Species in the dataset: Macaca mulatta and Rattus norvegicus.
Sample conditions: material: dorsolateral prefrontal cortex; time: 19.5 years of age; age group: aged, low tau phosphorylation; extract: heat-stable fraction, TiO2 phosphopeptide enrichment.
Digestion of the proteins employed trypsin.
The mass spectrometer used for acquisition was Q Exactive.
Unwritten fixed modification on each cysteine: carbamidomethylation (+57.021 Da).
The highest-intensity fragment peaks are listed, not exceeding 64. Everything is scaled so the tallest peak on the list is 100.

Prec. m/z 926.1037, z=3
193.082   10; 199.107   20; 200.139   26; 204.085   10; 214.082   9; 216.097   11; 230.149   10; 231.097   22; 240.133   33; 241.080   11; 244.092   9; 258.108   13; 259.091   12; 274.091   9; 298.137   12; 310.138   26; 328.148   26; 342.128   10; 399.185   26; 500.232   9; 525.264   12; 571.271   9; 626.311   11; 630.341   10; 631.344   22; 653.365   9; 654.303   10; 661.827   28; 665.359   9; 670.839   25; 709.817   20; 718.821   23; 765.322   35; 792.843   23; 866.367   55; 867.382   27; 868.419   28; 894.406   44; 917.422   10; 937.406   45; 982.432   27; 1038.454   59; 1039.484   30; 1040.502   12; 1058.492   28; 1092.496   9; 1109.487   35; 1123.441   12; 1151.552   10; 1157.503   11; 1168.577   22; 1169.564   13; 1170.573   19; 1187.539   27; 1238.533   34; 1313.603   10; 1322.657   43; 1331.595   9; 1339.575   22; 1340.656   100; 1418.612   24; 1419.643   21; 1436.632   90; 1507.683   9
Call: EKKPAEQVEETAPTEATATKEEEGSS
Estimated probability: 90%
Modified residues: none
Formula: C114H186N30O50
Measured neutral mass: 2775.289 Da
Assignments: b12+ at 1340.656, y14+ at 1436.632, y10+ at 1038.454, y8+ at 866.367, y9+ at 937.406, b12-H2O+ at 1322.657, y11+ at 1109.487, y7+ at 765.322, y12+ at 1238.533, b2-H2O+ at 240.133, b12-H2O++ at 661.827, internal PTE-H2O at 310.138, internal ETAP at 399.185, internal PTE at 328.148, b12++ at 670.839, y14-H2O+ at 1418.612, y14++ at 718.821, b10+ at 1168.577, y13+ at 1339.575, internal ET at 231.097, y14-H2O++ at 709.817, internal PT at 199.107, internal EQ at 258.108, internal PAE at 298.137, internal EE at 259.091, internal PAEQV at 525.264, b11-H2O++ at 626.311, internal EE-H2O at 241.080, b10-NH3+ at 1151.552, internal PAEQVE at 654.303, a2+ at 230.149, y2+ at 193.082, internal PTEAT at 500.232, b6-H2O+ at 665.359, y15+ at 1507.683, internal PTEATA at 571.271